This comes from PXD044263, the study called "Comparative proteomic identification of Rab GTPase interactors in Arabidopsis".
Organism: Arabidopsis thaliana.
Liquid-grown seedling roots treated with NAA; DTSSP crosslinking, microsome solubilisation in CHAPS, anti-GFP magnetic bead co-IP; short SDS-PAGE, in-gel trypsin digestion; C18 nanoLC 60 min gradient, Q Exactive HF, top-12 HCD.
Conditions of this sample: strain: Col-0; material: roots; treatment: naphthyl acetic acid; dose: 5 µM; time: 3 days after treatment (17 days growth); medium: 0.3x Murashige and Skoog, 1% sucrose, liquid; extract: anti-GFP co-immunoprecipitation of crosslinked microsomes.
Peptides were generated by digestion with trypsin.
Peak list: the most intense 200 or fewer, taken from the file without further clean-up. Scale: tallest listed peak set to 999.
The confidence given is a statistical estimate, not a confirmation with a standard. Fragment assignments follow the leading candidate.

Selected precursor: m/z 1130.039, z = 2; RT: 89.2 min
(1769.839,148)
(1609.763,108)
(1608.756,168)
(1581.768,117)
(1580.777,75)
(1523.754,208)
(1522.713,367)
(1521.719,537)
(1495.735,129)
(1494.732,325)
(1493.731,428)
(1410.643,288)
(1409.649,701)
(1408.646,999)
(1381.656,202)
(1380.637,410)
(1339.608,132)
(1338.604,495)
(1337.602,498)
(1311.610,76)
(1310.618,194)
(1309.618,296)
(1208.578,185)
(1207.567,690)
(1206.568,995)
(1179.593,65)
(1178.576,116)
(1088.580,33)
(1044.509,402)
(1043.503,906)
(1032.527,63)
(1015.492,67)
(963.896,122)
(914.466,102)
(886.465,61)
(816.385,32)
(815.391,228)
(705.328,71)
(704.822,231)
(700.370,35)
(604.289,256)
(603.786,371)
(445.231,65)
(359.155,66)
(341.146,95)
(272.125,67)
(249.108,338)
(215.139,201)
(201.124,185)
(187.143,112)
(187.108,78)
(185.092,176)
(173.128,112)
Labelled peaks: 249.11 = y2 | 700.37 = b6 | 815.39 = b7 | 914.47 = b8 | 1043.50 = b9 | 1206.57 = b10 | 603.79 = b10++ | 1337.60 = b11 | 1408.65 = b12 | 704.82 = b12++ | 1521.72 = b13 | 1608.76 = b14 | 445.23 = y4-H2O | 187.11 = a2 | 886.47 = a8 | 1178.58 = a10 | 1309.62 = a11 | 1493.73 = a13 | 173.13 = internal SL-CO | 187.14 = internal TL-CO | 201.12 = internal SL | 215.14 = internal TL | 604.29 = b10++ isotope | 705.33 = b12++ isotope | 1044.51 = b9 isotope | 1207.57 = b10 isotope | 1208.58 = b10 2nd isotope | 1310.62 = a11 isotope | 1311.61 = a11 2nd isotope | 1338.60 = b11 isotope | 1339.61 = b11 2nd isotope | 1409.65 = b12 isotope | 1410.64 = b12 2nd isotope | 1494.73 = a13 isotope | 1495.74 = a13 2nd isotope | 1522.71 = b13 isotope | 1609.76 = b14 isotope
Call: DVESLRDVEYMALSSTTLTE (near certain)
Mods: none
Chemical formula: C95H155N23O38S
Theoretical neutral mass: 2258.0624 Da
Observed mass: 2258.063 Da
Order taken from the database: D1-R6, S15-L18, T19-E20